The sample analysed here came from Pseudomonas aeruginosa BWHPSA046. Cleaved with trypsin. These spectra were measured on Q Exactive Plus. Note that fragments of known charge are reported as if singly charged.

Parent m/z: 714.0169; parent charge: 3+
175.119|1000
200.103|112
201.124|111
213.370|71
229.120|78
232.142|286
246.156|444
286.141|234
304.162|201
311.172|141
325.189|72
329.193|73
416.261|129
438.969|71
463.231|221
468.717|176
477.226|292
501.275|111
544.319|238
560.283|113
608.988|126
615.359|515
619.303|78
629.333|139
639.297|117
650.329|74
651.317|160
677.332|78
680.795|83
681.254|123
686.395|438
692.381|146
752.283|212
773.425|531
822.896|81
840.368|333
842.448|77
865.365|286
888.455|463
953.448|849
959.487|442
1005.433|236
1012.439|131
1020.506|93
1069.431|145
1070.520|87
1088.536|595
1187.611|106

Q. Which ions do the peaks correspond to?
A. 175.119 -> y1 +R | 232.142 -> y2 +G | 416.261 -> y4 +AL | 544.319 -> y5 +Q | 615.359 -> y6 +A | 686.395 -> y7 +A | 773.425 -> y8 +S | 888.455 -> y9 +D | 959.487 -> y10 +A | 1088.536 -> y11 +E | 1187.611 -> y12 +V | 639.297 -> b7 | 840.368 -> b9 +SN | 953.448 -> b10 +L | 477.226 -> b10^2 | 1070.520 -> y11-18 | 468.717 -> b10-17^2 | 200.103 -> internal AQ | 201.124 -> internal VE-28 | 229.120 -> internal VE

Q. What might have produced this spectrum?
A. GSASHAQSNLVEADSAAQALGR, very strong, 99%

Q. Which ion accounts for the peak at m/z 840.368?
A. m/z 840.368 = b9; the first 9 residues (GSASHAQSN), charge 1+.

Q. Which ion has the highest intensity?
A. m/z 175.119 is labelled y1, which refers to the last residue (R), charge 1+.